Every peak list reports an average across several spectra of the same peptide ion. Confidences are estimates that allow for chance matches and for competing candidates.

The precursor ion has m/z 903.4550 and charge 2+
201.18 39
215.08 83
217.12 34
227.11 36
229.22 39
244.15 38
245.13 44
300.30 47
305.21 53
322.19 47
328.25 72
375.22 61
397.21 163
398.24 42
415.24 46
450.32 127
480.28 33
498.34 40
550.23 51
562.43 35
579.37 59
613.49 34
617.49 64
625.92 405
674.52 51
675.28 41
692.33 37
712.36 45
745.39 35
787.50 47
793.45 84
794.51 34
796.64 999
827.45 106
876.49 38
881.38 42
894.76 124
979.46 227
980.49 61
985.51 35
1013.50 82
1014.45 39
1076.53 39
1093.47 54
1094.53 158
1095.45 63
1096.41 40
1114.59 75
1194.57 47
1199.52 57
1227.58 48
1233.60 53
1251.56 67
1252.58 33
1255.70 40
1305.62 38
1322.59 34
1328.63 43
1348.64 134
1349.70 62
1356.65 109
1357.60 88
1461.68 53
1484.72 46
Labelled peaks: 215.08 (b2); 300.30 (a3); 305.21 (y2-NH3); 322.19 (y2); 328.25 (b3); 450.32 (y3); 579.37 (y4); 625.92 (y10 2+); 692.33 (y5); 712.36 (b6); 793.45 (y6); 794.51 (y6 iso1); 796.64 (y13 2+); 827.45 (b7); 894.76 (precursor-H2O 2+); 979.46 (y8); 980.49 (y8 iso1); 985.51 (a9); 1013.50 (b9); 1014.45 (b9 iso1); 1076.53 (y9-H2O); 1094.53 (y9); 1095.45 (y9 iso1); 1114.59 (b10); 1227.58 (b11); 1233.60 (y10-NH3); 1348.64 (y11-NH3); 1349.70 (y11-NH3 iso1); 1356.65 (b12); 1357.60 (b12 iso1); 1461.68 (y12-NH3); 1484.72 (b13)
Top hit: VDLLDRDGETLEQFR [confident]

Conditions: Sample species: Escherichia coli. The method of fragmentation was HCD. Fragment masses are of low resolution, good to about 0.5 m/z.